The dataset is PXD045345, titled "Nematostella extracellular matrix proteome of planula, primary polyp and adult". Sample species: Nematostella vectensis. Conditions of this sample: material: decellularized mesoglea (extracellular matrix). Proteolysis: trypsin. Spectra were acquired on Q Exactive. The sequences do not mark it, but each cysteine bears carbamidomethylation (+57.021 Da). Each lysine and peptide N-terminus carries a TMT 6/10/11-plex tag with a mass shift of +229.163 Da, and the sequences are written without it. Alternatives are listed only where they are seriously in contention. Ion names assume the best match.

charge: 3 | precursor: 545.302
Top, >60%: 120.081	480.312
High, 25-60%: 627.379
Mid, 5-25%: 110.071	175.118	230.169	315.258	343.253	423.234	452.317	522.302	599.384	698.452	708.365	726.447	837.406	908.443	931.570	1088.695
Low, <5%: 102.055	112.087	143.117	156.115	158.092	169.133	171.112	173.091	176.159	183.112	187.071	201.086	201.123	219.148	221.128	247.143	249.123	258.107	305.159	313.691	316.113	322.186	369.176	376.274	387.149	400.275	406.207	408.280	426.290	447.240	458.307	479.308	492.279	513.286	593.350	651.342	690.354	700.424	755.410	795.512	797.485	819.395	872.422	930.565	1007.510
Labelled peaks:
102.06	imm E
110.07	imm H
112.09	imm R-NH3
120.08	imm F
143.12	internal VA-CO
158.09	y1-NH3+
171.11	internal VA
173.09	internal AE-CO
175.12	y1+
183.11	internal VT-H2O
187.07	internal EG
201.09	internal AE
201.12	internal VT
219.15	internal FV-CO
221.13	internal TF-CO
230.17	cleaved tag
247.14	internal FV
249.12	internal TF
258.11	internal AEG
305.16	y2-NH3+
315.26	a1+
316.11	internal EGE
322.19	y2+
343.25	b1+
387.15	internal AEGE
406.21	y3-NH3+
423.23	y3+
452.32	a2+
480.31	b2+
492.28	b7++
522.30	y4+
599.38	a3+
627.38	b3+
651.34	y5+
690.35	y6-H2O+
698.45	a4+
708.37	y6+
726.45	b4+
797.49	b5+
819.40	y7-H2O+
837.41	y7+
908.44	y8+
1007.51	y9+
Shortlist: {"IHFVAEGEVTFR": 0.99}
Mods: only the fixed ones; Molecular formula: C73[13C]4H117N18[15N]O20; Calculated mass: 1632.8827 Da; Share of listed intensity explained: 89%; Backbone bonds with an ion: 11 of 11; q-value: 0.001; Precursor neutral mass: 1632.884 Da; Order not shown by the fragments: none